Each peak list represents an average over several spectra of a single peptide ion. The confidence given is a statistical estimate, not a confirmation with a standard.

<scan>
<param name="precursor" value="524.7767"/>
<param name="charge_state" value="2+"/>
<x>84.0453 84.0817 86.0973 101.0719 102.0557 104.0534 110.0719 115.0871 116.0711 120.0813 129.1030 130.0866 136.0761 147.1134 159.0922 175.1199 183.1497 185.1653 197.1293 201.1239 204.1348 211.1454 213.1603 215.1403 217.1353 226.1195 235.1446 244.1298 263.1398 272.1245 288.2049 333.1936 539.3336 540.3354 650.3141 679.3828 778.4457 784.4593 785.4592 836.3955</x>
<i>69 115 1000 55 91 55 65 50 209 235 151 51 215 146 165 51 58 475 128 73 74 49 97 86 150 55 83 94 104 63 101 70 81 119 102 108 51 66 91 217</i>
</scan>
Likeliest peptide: LVWSETWK 99%
Modifications: none | Order not fixed by the main ion series: L1-V2, S4-T6
Labelled peaks: 147.1134 [y1]; 333.1936 [y2]; 650.3141 [y5]; 836.3955 [y6]; 213.1603 [b2]; 129.1030 [y1-H2O]; 130.0866 [y1-NH3]; 185.1653 [a2]; 84.0453 [imm(E-H2O)]; 84.0817 [imm(K-NH3)]; 86.0973 [imm(L/I)]; 102.0557 [imm(E)]; 159.0922 [imm(W)]

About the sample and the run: The biological source of the sample is Escherichia coli. The data were collected using HCD fragmentation.